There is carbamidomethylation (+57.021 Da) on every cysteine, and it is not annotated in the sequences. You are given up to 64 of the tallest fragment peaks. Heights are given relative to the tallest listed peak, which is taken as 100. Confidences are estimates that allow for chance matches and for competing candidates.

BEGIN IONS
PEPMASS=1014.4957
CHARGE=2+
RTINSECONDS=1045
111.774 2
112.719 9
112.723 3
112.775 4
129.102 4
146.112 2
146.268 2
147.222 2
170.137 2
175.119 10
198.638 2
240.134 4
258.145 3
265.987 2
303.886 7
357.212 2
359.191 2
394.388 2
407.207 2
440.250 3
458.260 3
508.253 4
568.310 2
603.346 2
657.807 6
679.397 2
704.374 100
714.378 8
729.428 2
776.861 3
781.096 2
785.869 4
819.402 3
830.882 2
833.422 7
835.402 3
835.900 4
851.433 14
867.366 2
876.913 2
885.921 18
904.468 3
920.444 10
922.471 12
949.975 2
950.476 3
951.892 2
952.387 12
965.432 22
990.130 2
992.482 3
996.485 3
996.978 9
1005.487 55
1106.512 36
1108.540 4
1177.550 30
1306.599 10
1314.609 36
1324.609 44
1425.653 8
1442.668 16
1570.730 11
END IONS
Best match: EKTVQQHAGETDPVTTMR - 99%
Chemical formula: C83H138N26O31S | Error: +1.3 ppm | Backbone bonds with an ion: 14 of 17 | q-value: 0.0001 | Protein match: Hydroxyacylglutathione hydrolase, mitochondrial (HAGH, Q16775) | Organism: Homo sapiens | Neutral mass: 2026.977 Da
Peak labels:
mz,ion
175.12,y1
240.13,b2-H2O
258.15,b2
359.19,b3
407.21,y3
440.25,b4-H2O
458.26,b4
508.25,y4
568.31,b5-H2O
657.81,y12++
704.37,y6
714.38,b6
776.86,y14-H2O++
785.87,y14++
819.40,y7
833.42,b7-H2O
835.40,y15++
835.90,y15++ 13C
851.43,b7
876.91,y16-H2O++
885.92,y16++
904.47,b8-H2O
920.44,y8
922.47,b8
949.98,y17++
950.48,y17++ 13C
1005.49,parent-H2O++
1106.51,y10
1108.54,b10
1177.55,y11
1306.60,b12-H2O
1314.61,y12
1324.61,b12
1425.65,y13-NH3
1442.67,y13
1570.73,y14

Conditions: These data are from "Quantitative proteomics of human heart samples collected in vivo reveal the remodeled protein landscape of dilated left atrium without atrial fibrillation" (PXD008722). Source species: Homo sapiens. Sample conditions: material: right atrium biopsy; clinical group: mitral valve regurgitation; fraction: 5. Proteins were proteolysed with trypsin. Which instrument and fragmentation? Q Exactive and HCD.